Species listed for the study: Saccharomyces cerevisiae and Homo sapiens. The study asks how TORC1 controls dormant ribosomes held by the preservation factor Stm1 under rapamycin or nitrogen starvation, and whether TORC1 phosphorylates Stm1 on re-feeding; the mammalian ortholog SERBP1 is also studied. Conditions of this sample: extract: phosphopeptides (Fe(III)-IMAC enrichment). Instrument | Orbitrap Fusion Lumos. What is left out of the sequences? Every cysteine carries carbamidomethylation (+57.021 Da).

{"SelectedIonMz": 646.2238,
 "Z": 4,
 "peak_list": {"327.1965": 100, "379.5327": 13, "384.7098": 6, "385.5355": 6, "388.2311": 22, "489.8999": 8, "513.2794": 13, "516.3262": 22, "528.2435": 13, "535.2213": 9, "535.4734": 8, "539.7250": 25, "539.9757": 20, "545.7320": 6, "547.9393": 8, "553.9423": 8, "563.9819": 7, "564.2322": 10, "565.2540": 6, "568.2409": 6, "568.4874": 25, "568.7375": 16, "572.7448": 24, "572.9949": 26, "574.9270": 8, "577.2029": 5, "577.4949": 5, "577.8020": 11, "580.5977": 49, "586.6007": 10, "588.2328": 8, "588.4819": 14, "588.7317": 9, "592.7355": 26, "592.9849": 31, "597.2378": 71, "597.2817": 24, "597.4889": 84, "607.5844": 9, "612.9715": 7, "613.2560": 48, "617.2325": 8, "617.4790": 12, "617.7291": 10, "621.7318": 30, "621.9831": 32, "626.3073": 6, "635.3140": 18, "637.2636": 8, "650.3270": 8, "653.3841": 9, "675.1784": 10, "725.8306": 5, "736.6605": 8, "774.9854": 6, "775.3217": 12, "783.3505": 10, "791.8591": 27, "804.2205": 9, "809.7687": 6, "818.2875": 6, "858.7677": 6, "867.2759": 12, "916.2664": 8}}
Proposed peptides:
1. DDS[+79.9663]HS[+79.9663]AEDS[+79.9663]EDEKEDHKNVR (secure, 99%)
Theoretical neutral mass: 2580.8680 Da | Mass error: -0.8 ppm | Residues whose order the peaks leave open: D1-E10, K13-E14, N18-R20
Interpreted peaks:
388.2311 y_3
516.3262 y_4
653.3841 y_5
327.1965 y_5(2+)
384.7098 y_6(2+)
513.2794 y_8(2+)
577.8020 y_9(2+)
385.5355 y_9(3+)
635.3140 y_10(2+)
626.3073 y_10-H2O(2+)
791.8591 y_13-H3PO4(2+)
675.1784 b_6-H3PO4
804.2205 b_7-H3PO4
916.2664 b_15-H3PO4(2+)
621.7318 precursor-H3PO4(4+)
621.9831 precursor-H3PO4(4+) isotope